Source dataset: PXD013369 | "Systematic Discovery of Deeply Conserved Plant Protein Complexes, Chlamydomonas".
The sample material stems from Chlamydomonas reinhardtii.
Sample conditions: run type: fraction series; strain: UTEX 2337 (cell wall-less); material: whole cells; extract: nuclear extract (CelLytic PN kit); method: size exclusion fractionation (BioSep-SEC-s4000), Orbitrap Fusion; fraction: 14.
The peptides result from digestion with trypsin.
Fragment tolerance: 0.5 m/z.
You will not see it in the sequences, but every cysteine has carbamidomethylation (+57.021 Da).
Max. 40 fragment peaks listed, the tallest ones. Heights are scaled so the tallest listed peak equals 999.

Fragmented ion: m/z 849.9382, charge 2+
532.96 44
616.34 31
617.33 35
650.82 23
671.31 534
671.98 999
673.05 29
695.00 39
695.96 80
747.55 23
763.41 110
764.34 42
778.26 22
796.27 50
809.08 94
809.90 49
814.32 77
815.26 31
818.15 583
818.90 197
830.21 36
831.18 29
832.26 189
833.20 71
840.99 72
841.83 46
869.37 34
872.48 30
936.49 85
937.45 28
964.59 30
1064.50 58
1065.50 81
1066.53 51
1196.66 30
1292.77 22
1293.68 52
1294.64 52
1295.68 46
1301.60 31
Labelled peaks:
y8: 936.49
b7: 763.41
parent-H2O(2+): 840.99
b7 iso1: 764.34
y8 iso1: 937.45
Potential peptides:
1. RPLIPADM[Oxidation]PMSAEVR (prob. 0.45)
2. RPLIPADMPM[Oxidation]SAEVR (prob. 0.15)
Positional isomers that this scan does not fully resolve.
Neutral mass: 1697.862 Da